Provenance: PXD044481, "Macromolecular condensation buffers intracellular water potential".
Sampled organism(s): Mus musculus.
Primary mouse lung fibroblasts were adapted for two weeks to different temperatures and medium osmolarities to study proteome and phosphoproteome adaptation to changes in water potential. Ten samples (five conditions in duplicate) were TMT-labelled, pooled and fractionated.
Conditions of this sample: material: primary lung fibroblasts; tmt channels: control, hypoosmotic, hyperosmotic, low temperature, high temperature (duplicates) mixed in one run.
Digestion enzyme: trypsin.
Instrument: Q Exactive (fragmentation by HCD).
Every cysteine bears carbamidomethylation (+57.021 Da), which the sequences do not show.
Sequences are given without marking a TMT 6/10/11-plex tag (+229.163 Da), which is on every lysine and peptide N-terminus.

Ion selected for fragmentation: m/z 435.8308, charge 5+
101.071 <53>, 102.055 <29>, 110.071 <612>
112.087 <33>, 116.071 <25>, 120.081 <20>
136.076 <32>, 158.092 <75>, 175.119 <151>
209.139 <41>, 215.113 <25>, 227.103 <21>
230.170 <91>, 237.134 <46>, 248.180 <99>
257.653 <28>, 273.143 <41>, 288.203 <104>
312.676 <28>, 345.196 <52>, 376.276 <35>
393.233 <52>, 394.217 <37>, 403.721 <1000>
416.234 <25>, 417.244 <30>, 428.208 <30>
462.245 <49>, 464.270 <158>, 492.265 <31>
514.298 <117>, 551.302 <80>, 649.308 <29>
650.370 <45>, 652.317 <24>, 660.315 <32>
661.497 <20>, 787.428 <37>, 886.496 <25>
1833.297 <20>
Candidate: YASVHVHTNASHQPELR
ID confidence: near certain
Close rivals: nothing close
Modified residues: only the fixed ones | Theoretical neutral mass: 2174.1184 Da | Precursor error: -0.4 ppm | Intensity explained: 55% | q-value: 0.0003 | Species: Mus musculus | Precursor neutral mass: 2174.118 Da | Stretches of unproven order: H7-Q13
Assigned peaks: 110.071 -> imm. H, 464.270 -> b2, 175.119 -> y1, 514.298 -> y4, 288.203 -> y2, 230.170 -> cleaved tag, 551.302 -> b3, 158.092 -> y1-NH3, 101.071 -> imm. Q, 393.233 -> b1, 237.134 -> internal VH, 650.370 -> b4, 209.139 -> internal VH-CO, 394.217 -> b5++, 787.428 -> b5, 112.087 -> imm. R-NH3, 136.076 -> imm. Y, 417.244 -> y3, 102.055 -> imm. E, 312.676 -> y5-H2O++, 257.653 -> y4++, 886.496 -> b6, 227.103 -> internal PE